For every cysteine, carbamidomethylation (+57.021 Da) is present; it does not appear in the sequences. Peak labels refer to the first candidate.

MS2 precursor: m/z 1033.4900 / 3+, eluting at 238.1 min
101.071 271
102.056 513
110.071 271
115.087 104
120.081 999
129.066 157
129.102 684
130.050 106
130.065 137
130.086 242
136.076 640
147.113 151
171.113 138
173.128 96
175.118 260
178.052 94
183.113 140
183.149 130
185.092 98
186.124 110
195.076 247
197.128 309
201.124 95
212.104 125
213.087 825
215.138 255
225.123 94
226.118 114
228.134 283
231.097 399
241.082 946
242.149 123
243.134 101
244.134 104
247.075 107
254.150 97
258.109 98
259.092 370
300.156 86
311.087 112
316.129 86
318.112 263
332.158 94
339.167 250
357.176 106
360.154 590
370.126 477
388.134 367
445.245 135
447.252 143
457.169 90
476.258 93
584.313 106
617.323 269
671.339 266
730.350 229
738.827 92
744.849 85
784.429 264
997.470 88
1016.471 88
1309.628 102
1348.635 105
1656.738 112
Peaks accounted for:
  147.113 y1 +K
  447.252 y4 +SNV
  584.313 y5 +H
  671.339 y6 +S
  784.429 y7 +L
  259.092 b2 +EE
  388.134 b3 +E
  129.102 y1-H2O
  130.086 y1-NH3
  997.470 y17-NH3 2+
  241.082 b2-H2O
  370.126 b3-H2O
  102.056 a1
  231.097 a2
  171.113 int(VA)
  173.128 int(LS-CO)
  183.113 int(LS-H2O)
  185.092 int(PD-CO)
  201.124 int(LS)
  212.104 int(NP)
  213.087 int(PD)
  215.138 int(EL-CO)
  225.123 int(EL-H2O)
  228.134 int(LN)
  243.134 int(EL)
  258.109 int(EQ)
  300.156 int(VAE)
  339.167 int(ELN-H2O)
  357.176 int(ELN)
  360.154 int(PDF)
  101.071 imm(Q)
  110.071 imm(H)
  120.081 imm(F)
  136.076 imm(Y)
Peptide call: EEELNPDFIEQVAEFCSYILSHSNVK selected as M+1, 90%
PTMs: only the fixed ones | Chemical formula: C137H205N33O47S | Bond coverage: 7 of 25 | Protein match: Guanylate-binding protein 2 (GBP2, P32456) | Taxon: Homo sapiens | Observed mass: 3097.448 Da (M+1 peak) | Order not shown by the fragments: L4-I19, S23-V25

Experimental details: This one is from Homo sapiens. The sample: material: peripheral blood mononuclear cells; treatment: inflammatory stimulation plus dexamethasone; extract: cytoplasmic proteins. Digest: trypsin. Spectra were acquired by HCD fragmentation.